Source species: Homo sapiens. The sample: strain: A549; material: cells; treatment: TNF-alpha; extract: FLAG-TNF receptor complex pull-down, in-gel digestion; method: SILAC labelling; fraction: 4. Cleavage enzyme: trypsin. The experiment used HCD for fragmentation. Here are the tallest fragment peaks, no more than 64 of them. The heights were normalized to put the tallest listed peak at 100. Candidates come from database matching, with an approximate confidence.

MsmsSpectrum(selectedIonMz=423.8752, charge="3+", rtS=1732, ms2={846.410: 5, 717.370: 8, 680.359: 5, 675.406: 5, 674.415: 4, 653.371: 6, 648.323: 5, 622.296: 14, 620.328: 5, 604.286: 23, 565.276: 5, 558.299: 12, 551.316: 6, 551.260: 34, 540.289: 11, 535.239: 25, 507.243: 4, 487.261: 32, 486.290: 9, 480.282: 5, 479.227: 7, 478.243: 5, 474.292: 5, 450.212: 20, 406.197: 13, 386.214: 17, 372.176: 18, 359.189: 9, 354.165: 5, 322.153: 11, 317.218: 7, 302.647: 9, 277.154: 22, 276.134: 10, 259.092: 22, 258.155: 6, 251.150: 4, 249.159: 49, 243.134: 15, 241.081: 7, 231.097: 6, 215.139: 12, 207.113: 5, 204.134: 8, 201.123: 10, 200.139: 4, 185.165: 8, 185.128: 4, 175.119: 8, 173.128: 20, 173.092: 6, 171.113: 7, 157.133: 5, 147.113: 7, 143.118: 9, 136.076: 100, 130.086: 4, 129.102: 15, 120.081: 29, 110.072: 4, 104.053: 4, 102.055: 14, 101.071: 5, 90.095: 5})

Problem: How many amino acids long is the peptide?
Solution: It contains 10 residues.

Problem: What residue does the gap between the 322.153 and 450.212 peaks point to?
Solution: Between the peaks lies a gap of 128.059, matching glutamine (Q), for which the residue mass is 128.059.

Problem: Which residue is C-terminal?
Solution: Arginine (R)

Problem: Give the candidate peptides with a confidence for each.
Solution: YLEEIATQM[Oxidation]R
Certainty: 0.99

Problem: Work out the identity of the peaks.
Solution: 175.119: y1, 322.153: y2, 450.212: y3, 551.260: y4, 276.134: y4++, 622.296: y5, 277.154: b2, 406.197: b3, 535.239: b4, 648.323: b5, 258.155: y2-CH4SO, 386.214: y3-CH4SO, 487.261: y4-CH4SO, 558.299: y5-CH4SO, 604.286: y5-H2O, 302.647: y5-H2O++, 717.370: y6-H2O, 359.189: y6-H2O++, 846.410: y7-H2O, 249.159: a2, 507.243: a4, 620.328: a5, 157.133: internal IA-CO, 173.092: internal AT, 185.128: internal IA, 215.139: internal LE-CO, 231.097: internal EE-CO, 241.081: internal EE-H2O, 243.134: internal LE, 259.092: internal EE, 354.165: internal LEE-H2O, 372.176: internal LEE, 101.071: immonium Q, 102.055: immonium E, 104.053: immonium M, 136.076: immonium Y